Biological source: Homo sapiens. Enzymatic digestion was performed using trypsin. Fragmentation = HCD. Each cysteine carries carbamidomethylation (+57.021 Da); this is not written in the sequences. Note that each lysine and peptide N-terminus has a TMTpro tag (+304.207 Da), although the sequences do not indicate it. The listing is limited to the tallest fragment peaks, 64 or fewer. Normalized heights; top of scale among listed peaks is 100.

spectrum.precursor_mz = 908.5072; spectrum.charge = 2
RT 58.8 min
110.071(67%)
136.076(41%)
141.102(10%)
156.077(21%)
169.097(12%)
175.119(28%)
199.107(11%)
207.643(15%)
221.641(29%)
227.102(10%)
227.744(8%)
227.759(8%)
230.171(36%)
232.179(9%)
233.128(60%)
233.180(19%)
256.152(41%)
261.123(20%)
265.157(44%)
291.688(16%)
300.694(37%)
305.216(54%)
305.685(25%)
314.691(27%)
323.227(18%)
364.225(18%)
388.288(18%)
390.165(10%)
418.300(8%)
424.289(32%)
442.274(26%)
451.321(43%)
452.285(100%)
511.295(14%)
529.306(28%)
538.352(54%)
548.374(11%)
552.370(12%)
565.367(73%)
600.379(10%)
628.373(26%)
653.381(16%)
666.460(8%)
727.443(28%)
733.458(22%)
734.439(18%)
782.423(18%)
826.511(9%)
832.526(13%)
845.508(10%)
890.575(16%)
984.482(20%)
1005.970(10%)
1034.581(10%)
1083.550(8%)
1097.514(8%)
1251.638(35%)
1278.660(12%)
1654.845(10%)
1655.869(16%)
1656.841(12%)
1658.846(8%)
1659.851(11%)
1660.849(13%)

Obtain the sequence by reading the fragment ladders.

The 2+ precursor at m/z 908.5072 corresponds to a neutral mass of 1815.000 Da.

Stepping through the y ions from the C-terminus, beginning from water plus a proton (19.018):
y1 451.321: +432.303 = K(+304.21)
y2 538.352: +87.031 = S
y3 653.381: +115.029 = perhaps D
y4 782.423: +129.042 = E
y6 984.482: +202.059 = possibly A + M, or D + S
y7 1083.550: +99.068 = V
y9 1251.638: +168.088 = possibly A + P
Step from the final y ion to the whole peptide (MH+): 564.37 = possibly F + L/I, after taking off the terminal +304.21

The b ions, taken from the N-terminus, build up from a proton (1.007):
b1 452.285: +451.278 = F with the terminal +304.21
b2 565.367: +113.082 = L/I
b4 733.458: +168.091 = possibly A + P
b5 832.526: +99.068 = V
b7 1034.581: +202.055 = possibly D + S
b9 1278.660: +244.079 = possibly D + E, or M(+15.99) + P
MH+ - H2O - last b ion: 519.34 = possibly K(+304.21) + S

These steps get as far as FL(168.091 Da)V(202.055 Da)E(115.029 Da)SK, leaving the gaps open. L is written for L/I.

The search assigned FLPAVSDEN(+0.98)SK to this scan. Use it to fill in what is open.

168.091: PA, 168.090 by calculation
202.055: SD, 202.059 by calculation
115.029: N(+0.98), 115.027 by calculation
Whole peptide: calculated 1814.991 Da, measured 1815.000.

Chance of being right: 99%
Labelled peaks: 451.321 = y(1), 538.352 = y(2), 653.381 = y(3), 782.423 = y(4), 984.482 = y(6), 1083.550 = y(7), 1251.638 = y(9), 452.285 = b(1), 565.367 = b(2), 733.458 = b(4), 832.526 = b(5), 1034.581 = b(7), 1278.660 = b(9), 424.289 = a(1), 305.216 = tag ion